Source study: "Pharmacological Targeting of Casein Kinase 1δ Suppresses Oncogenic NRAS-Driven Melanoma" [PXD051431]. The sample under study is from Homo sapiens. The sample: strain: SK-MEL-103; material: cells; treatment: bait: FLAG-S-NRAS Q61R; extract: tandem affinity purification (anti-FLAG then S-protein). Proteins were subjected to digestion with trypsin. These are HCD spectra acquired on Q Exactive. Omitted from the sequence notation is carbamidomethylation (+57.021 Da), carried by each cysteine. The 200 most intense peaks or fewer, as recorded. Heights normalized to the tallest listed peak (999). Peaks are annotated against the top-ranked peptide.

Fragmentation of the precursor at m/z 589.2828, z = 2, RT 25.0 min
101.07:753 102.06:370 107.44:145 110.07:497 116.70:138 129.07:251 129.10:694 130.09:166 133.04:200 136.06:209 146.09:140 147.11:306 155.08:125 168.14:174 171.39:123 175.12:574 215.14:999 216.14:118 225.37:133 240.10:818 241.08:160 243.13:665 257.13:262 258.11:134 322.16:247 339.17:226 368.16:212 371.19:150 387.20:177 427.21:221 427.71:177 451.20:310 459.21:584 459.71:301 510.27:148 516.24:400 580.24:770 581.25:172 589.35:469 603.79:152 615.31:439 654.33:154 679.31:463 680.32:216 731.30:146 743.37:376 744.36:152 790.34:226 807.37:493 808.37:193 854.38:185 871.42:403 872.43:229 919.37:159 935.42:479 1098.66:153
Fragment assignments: 101.07 (imm. Q), 102.06 (imm. E), 175.12 (y1), 215.14 (a2), 216.14 (a2+i), 243.13 (b2), 322.16 (y2), 371.19 (b3), 387.20 (y3-CH4SO), 451.20 (y3), 459.21 (y7-H2O²⁺), 459.71 (y7-H2O²⁺+i), 580.24 (y4), 679.31 (y5), 680.32 (y5+i), 743.37 (y6-CH4SO), 744.36 (y6-CH4SO+i), 790.34 (y6-NH3), 807.37 (y6), 808.37 (y6+i), 935.42 (y7)
Candidate: LEQQVEEM(+15.99)R - near certain
Modifications: oxidation on M8
Elemental formula: C47H80N14O19S
Calculated monoisotopic mass: 1176.5445 Da
Mass error: +5.6 ppm
Intensity explained: 50%
Bond coverage: 7 of 8
Organism: Homo sapiens
Precursor neutral mass: 1176.551 Da
Residues whose order the peaks leave open: L1-E2